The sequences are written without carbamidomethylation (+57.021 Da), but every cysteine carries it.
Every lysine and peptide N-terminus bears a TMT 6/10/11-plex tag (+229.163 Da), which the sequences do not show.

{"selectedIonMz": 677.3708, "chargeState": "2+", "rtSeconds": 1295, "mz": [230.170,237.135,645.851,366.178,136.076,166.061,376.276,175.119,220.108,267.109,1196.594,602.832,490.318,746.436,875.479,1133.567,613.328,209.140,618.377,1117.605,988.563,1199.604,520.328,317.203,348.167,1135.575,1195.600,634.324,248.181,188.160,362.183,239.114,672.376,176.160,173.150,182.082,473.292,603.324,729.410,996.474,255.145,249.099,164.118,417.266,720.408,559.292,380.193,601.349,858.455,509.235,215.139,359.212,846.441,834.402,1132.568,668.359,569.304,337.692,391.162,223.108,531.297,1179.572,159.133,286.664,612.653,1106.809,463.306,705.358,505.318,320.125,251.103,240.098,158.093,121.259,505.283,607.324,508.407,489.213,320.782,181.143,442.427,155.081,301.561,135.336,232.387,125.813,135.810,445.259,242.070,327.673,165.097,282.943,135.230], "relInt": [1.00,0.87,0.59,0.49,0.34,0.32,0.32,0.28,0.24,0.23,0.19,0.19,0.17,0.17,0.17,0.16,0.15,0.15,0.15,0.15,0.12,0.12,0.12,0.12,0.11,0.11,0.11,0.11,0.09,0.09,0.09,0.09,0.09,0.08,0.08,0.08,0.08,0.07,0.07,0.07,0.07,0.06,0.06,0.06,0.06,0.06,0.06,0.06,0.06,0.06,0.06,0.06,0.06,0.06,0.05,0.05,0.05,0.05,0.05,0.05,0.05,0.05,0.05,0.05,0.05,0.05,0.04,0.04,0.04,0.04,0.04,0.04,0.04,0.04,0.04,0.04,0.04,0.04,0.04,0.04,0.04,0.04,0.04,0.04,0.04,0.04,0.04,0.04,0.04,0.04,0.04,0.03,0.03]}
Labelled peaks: 376.276: y1; 463.306: y2; 520.328: y3; 720.408: y5; 317.203: b1; 505.283: b3; 634.324: b4; 705.358: b5; 834.402: b6; 668.359: precursor-H2O++; 230.170: whole tag
Best candidate: SSTEAEGSK
Conf.: 90%
Alternatives: none
Modified residues: only the fixed ones; Chemical formula: C50[13C]8H98N12[15N]2O22; Theoretical neutral mass: 1352.7189 Da; Error: +6.0 ppm; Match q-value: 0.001; Protein match: Alsin (Als2, Q920R0); Residues: 7-15; Organism: Mus musculus; Measured neutral mass: 1352.727 Da

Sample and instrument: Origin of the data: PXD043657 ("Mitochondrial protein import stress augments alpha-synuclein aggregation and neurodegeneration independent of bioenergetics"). Material from Mus musculus was analysed. The proteins underwent trypsin digestion. Instrument = Orbitrap Fusion Lumos.